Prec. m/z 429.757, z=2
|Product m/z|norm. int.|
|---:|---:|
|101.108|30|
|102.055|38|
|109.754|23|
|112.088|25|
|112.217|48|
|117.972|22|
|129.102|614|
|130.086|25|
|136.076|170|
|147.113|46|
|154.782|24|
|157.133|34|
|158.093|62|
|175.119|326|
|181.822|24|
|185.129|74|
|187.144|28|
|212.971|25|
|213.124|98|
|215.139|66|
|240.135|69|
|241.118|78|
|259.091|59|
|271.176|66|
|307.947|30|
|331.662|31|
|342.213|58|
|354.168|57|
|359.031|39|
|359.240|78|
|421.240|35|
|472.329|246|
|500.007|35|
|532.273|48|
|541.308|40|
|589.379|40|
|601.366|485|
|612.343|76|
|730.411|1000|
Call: KEEIAIR (very strong, 99%)
Modified residues: none | Elemental formula: C37H67N11O12 | Intensity explained: 63% | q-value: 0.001 | Measured neutral mass: 857.499 Da | Order taken from the database: A5-I6
Peak labels:
101.108	a1
102.055	E immonium
112.088	R-NH3 immonium
157.133	internal-IA-CO
158.093	y1-NH3
175.119	y1
185.129	internal-IA
240.135	b2-H2O
241.118	b2-NH3
259.091	internal-EE
271.176	y2-NH3
342.213	y3-NH3
359.240	y3
421.240	precursor-NH3++
472.329	y4
601.366	y5
730.411	y6

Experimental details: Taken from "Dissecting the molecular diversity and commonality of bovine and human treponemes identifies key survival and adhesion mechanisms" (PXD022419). Experimental condition: organism: Treponema pedis; material: cell pellet. Digestion protease: trypsin. The measurements were made on Q Exactive.